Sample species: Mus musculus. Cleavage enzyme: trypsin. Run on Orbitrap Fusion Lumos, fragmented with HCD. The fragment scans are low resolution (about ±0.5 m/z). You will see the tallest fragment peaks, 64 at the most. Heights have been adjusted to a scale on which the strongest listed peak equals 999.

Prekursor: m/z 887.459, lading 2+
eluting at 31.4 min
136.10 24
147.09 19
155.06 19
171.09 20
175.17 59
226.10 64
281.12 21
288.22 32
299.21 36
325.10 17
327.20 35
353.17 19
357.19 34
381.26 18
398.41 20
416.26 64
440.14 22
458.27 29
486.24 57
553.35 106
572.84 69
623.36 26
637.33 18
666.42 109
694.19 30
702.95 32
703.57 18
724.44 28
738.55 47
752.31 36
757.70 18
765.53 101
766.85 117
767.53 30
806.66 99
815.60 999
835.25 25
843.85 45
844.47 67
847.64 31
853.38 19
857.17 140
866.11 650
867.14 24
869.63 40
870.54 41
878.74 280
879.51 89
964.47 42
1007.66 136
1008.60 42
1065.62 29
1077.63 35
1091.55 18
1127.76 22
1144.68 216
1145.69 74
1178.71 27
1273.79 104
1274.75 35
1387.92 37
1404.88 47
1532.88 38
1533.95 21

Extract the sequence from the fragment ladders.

Charge 2+ and m/z 887.459 put the neutral mass of the precursor at 1772.903 Da.

y ions read from the C-terminal end; the starting point is water plus a proton (19.018):
y1 175.17: +156.15 = R
y2 288.22: +113.05 = L/I
y3 416.26: +128.04 = K/Q
y4 553.35: +137.09 = H
y5 666.42: +113.07 = L/I
y6 765.53: +99.11 = V
y8 1007.66: +242.13 = a gap that could be E + L/I, or K/Q + N
y9 1144.68: +137.02 = H
y10 1273.79: +129.11 = E
y11 1404.88: +131.09 = M
y 1532.88: +128.00 = a gap that could be K/Q, or A + G
The whole peptide (MH+) lies 241.03 above the last y ion, matching a gap that could be K/Q + L/I

That gives [gap 241.03][gap 128.00]MEH[gap 242.13]VLH(K/Q)LR; these steps do not settle the rest. Leu and Ile weigh the same, so both are written L.

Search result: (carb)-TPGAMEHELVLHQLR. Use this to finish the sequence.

241.03 Da is (carb)-TP, whose residues add up to 241.106.
128.00 Da is GA, whose residues add up to 128.059.
242.13 Da is EL, whose residues add up to 242.127.
The whole peptide comes to 1772.899 Da, against 1772.903 measured.

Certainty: 85%
Peak labels: 175.17 -> y1; 281.12 -> b3-H2O; 288.22 -> y2; 299.21 -> b3; 398.41 -> y3-H2O; 416.26 -> y3; 553.35 -> y4; 572.84 -> y9++; 666.42 -> y5; 702.95 -> y11++; 738.55 -> y12++; 765.53 -> y6; 766.85 -> y13++; 806.66 -> y14-H2O++; 815.60 -> y14++; 1007.66 -> y8; 1008.60 -> y8 isotope; 1127.76 -> y9-NH3; 1144.68 -> y9; 1145.69 -> y9 isotope; 1273.79 -> y10; 1274.75 -> y10 isotope; 1404.88 -> y11; 1532.88 -> y13; 1533.95 -> y13 isotope